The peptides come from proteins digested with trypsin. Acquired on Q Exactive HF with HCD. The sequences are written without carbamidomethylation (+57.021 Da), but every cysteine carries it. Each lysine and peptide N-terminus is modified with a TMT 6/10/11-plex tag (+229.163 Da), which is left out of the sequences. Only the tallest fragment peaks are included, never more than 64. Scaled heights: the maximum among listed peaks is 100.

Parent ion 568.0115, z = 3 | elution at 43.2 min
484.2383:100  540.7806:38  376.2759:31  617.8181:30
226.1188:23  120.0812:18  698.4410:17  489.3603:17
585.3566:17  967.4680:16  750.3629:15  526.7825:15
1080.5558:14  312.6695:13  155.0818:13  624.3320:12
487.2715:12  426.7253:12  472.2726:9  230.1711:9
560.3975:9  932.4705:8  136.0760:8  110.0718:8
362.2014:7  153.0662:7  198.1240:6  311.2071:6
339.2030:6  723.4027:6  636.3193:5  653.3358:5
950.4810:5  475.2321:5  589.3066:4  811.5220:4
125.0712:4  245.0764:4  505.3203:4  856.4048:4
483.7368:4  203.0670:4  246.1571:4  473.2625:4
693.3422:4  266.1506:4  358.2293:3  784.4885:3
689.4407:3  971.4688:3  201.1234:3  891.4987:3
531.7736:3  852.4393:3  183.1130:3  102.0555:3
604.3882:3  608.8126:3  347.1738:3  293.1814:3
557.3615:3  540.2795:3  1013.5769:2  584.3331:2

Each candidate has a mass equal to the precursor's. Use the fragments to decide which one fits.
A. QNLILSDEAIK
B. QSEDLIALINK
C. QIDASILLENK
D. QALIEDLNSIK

The peptide is QNLILSDEAIK (A).

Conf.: 0.99
Peak identities: y1 at 376.2759, b4 at 698.4410, y2 at 489.3603, b3 at 585.3566, b2 at 472.2726, whole tag at 230.1711, y3 at 560.3975, b5 at 811.5220, b1 at 358.2293, y4 at 689.4407, y6 at 891.4987, imm. E at 102.0555, a3 at 557.3615, b7 at 1013.5769